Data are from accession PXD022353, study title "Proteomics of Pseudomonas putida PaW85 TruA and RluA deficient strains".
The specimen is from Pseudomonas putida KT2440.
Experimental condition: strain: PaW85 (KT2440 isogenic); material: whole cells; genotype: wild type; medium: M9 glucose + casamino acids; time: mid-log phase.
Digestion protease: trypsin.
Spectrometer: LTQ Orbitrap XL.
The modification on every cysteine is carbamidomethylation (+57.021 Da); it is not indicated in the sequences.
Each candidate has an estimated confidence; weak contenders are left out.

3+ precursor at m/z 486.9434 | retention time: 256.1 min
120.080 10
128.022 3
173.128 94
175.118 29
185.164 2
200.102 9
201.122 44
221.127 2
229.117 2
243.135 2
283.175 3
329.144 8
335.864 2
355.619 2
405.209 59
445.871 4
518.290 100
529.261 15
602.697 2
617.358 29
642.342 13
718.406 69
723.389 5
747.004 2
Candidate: SLAQELVTVLTER - almost certain
Calculated mass: 1457.8090 Da
Explained intensity: 93%
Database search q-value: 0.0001
From protein: Transcriptional regulator, GntR family (PP_3603, Q88GW4)
Protein positions: 21-33
Organism: Pseudomonas putida
Observed mass: 1457.808 Da
Order not fixed by the main ion series: S1-L2, A3-E5, T11-E12
Interpreted peaks:
y1+	175.118
y3+	405.209
y4+	518.290
y5+	617.358
y6+	718.406
b2+	201.122
b5+	529.261
b6+	642.342
a2+	173.128
internal AQ	200.102
internal EL	243.135
internal AQE	329.144